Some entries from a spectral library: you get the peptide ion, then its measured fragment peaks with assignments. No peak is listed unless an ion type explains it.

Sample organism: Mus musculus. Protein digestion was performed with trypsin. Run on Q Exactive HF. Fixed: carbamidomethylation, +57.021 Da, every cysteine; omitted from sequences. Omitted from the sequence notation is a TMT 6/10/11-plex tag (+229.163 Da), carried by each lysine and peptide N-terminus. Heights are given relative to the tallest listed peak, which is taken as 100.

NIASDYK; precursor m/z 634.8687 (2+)
136.08   11 "immonium Y", 230.17   100 "intact tag", 316.22   10 "a1", 344.21   45 "b1", 376.28   27 "y1", 429.30   16 "a2", 457.30   19 "b2", 528.34   13 "b3",
539.34   33 "y2", 615.37   5 "b4", 654.37   5 "y3", 730.40   21 "b5", 741.40   7 "y4", 812.43   10 "y5", 925.52   6 "y6"
Confidence: secure

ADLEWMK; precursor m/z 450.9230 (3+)
102.06   13 "immonium E", 104.05   10 "immonium M", 159.09   81 "immonium W", 230.17   28 "intact tag", 273.21   3 "a1", 301.21   7 "b1", 338.69   2 "y3-NH3^2+", 359.25   2 "y1-NH3",
376.28   61 "y1", 416.23   100 "b2", 501.32   9 "a3", 507.32   45 "y2", 529.32   31 "b3", 630.37   16 "a4", 658.36   35 "b4", 693.40   5 "y3"
Confidence: secure

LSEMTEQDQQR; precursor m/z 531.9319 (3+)
101.07   11 "immonium Q", 102.06   22 "immonium E", 104.05   30 "immonium M", 158.09   8 "y1-NH3", 175.12   29 "y1", 230.17   35 "intact tag", 244.09   9 "int(QD)", 286.15   10 "y2-NH3",
303.18   8 "y2", 315.26   11 "a1", 343.26   25 "b1", 402.29   4 "a2", 412.28   7 "b2-H2O", 413.23   4 "y3-H2O", 414.21   8 "y3-NH3", 430.29   32 "b2",
431.24   31 "y3", 541.32   7 "b3-H2O", 546.26   23 "y4", 559.33   100 "b3", 657.30   14 "y5-NH3", 662.38   12 "a4", 674.32   24 "y5", 690.37   28 "b4",
763.42   4 "a5", 773.41   14 "b5-H2O", 791.42   3 "b5", 803.36   10 "y6", 904.41   4 "y7"
Confidence: secure

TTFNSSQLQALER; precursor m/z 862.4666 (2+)
101.07   9 "immonium Q", 120.08   13 "immonium F", 158.09   10 "y1-NH3", 175.12   44 "y1", 230.17   100 "intact tag", 303.22   11 "a1", 331.22   12 "b1", 432.27   11 "b2",
579.33   7 "b3", 693.38   11 "b4", 780.41   7 "b5", 867.44   9 "b6", 967.50   5 "a7", 995.50   18 "b7", 1108.59   7 "b8", 1145.59   7 "y10",
1292.66   6 "y11", 1393.70   7 "y12"
Confidence: secure

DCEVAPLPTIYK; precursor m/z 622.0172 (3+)
102.06   4 "immonium E", 136.08   5 "immonium Y", 169.10   2 "int(AP)", 171.11   20 "int(VA)", 181.10   20 "int(PT-H2O)", 183.15   15 "int(PL-CO)", 199.11   19 "int(PT)", 211.14   4 "int(PL)",
230.17   28 "intact tag", 294.18   5 "int(LPT-H2O)", 312.19   4 "int(LPT)", 345.20   8 "b1", 376.28   37 "y1", 477.23   6 "a2", 505.23   18 "b2", 539.34   76 "y2",
606.28   26 "a3", 634.27   100 "b3", 652.42   27 "y3", 705.35   22 "a4", 715.33   2 "b4-H2O", 733.34   71 "b4", 753.47   19 "y4", 776.38   10 "a5",
786.36   4 "b5-H2O", 804.38   79 "b5", 832.51   5 "y5-H2O", 850.53   28 "y5", 901.43   10 "b6", 986.52   6 "a7", 1014.52   9 "b7"
Confidence: secure